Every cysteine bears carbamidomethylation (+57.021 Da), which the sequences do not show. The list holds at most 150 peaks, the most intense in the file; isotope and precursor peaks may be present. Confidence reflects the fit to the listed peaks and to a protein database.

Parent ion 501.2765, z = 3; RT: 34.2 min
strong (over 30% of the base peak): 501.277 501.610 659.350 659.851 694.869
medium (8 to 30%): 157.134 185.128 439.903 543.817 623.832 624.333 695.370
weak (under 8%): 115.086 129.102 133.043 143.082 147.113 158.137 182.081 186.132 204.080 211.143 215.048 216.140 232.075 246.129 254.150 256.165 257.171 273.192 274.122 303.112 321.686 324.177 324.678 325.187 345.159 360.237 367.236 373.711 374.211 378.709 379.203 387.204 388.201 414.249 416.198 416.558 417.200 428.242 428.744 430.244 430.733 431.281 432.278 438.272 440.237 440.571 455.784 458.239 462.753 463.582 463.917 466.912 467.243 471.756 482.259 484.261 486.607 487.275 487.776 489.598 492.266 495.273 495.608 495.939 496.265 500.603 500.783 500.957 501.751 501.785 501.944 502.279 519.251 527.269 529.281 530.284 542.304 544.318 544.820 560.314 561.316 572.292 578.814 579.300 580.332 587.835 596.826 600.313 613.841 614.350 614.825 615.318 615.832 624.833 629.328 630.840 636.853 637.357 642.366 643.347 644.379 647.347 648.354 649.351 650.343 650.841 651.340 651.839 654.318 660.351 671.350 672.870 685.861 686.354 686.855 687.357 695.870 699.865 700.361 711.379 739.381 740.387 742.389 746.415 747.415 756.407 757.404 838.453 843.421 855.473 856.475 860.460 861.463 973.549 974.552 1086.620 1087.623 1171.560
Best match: LAACLLNVSEAGRK
Confidence in the match: 0.99
Mods: only the fixed ones
Chemical formula: C63H112N20O20S
Theoretical neutral mass: 1500.8082 Da
Matched intensity: 97%
Backbone bonds with an ion: 12 of 13
Precursor neutral mass: 1500.808 Da
Marked peaks: 115.086 internal AA-CO, 129.102 y1-H2O, 133.043 immonium C(cam), 143.082 internal AA, 147.113 y1, 157.134 a2, 158.137 a2 isotope, 185.128 b2, 186.132 b2 isotope, 204.080 internal AC-CO, 216.140 y4^2, 232.075 internal AC, 246.129 internal CL-CO, 256.165 b3, 257.171 b3 isotope, 274.122 internal CL, 303.112 internal AAC, 324.177 y6^2, 324.678 y6^2 isotope, 345.159 internal ACL, 360.237 y3, 373.711 y7^2, 374.211 y7^2 isotope, 387.204 internal CLL, 388.201 a4, 414.249 y4-NH3, 416.198 b4, 417.200 b4 isotope, 430.733 y8^2, 439.903 y12^3, 440.237 y12^3 isotope, 440.571 y12^3 2nd isotope, 463.582 y13^3, 463.917 y13^3 isotope, 487.275 y9^2, 487.776 y9^2 isotope, 495.273 prec-H2O^3, 495.608 prec-H2O^3 isotope, 495.939 prec-H2O^3 2nd isotope, 501.277 prec^3, 501.610 prec^3 isotope, 501.944 prec^3 2nd isotope, 502.279 prec^3 3rd isotope, 529.281 b5, 530.284 b5 isotope, 542.304 y5-H2O, 543.817 y10^2, 544.318 y10^2 isotope, 544.820 y10^2 2nd isotope, 560.314 y5, 561.316 y5 isotope, 614.825 y11-H2O^2, 615.318 y11-NH3^2, 623.832 y11^2, 624.333 y11^2 isotope, 624.833 y11^2 2nd isotope, 642.366 b6, 647.347 y6, 648.354 y6 isotope, 650.343 y12-H2O^2, 650.841 y12-NH3^2, 651.340 y12-NH3^2 isotope, 651.839 y12-NH3^2 2nd isotope, 659.350 y12^2, 659.851 y12^2 isotope, 660.351 y12^2 2nd isotope, 685.861 y13-H2O^2, 686.354 y13-NH3^2, 686.855 y13-NH3^2 isotope, 687.357 y13-NH3^2 2nd isotope, 694.869 y13^2, 695.370 y13^2 isotope, 695.870 y13^2 2nd isotope, 739.381 b7-NH3, 740.387 b7-NH3 isotope, 746.415 y7, 747.415 y7 isotope, 756.407 b7, 757.404 b7 isotope, 838.453 b8-NH3, 855.473 b8, 856.475 b8 isotope, 860.460 y8, 861.463 y8 isotope, 973.549 y9, 974.552 y9 isotope, 1086.620 y10, 1087.623 y10 isotope

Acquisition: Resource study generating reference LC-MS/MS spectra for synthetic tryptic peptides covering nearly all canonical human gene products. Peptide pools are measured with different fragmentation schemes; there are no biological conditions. The sample: run type: standard. Which fragmentation method? HCD. No biological sample was used; the peptides were synthesised.